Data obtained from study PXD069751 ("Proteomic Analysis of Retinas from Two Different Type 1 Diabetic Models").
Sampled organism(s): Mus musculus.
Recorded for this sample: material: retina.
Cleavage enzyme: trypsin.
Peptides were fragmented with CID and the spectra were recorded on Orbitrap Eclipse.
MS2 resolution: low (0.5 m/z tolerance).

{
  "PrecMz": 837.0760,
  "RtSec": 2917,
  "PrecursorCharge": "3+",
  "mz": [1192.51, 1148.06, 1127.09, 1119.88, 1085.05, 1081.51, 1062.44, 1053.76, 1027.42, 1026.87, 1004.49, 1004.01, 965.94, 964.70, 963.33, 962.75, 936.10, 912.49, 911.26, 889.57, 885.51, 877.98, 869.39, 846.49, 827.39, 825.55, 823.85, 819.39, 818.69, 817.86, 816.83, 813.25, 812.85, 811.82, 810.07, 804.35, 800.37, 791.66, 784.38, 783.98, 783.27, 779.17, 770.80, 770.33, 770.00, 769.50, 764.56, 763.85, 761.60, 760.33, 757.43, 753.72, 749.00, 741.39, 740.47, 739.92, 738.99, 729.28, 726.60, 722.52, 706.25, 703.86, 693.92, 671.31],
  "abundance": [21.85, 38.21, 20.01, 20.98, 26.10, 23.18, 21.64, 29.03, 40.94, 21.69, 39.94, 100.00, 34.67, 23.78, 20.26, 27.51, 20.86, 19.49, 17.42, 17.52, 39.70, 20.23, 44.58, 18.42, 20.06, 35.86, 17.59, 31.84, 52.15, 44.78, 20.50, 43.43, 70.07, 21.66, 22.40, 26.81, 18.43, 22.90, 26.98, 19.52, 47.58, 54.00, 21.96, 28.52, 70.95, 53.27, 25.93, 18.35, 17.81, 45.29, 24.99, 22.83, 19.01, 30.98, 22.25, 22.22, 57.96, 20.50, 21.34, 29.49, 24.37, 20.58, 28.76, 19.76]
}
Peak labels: 769.50: y13 2+ | 812.85: y14 2+ | 869.39: y15 2+ | 885.51: b10 | 911.26: y8 | 1004.01: y18 2+ | 1053.76: y19 2+
Proposed peptide: SGSTAVGVLISPQHTYFINCGDSR [50%]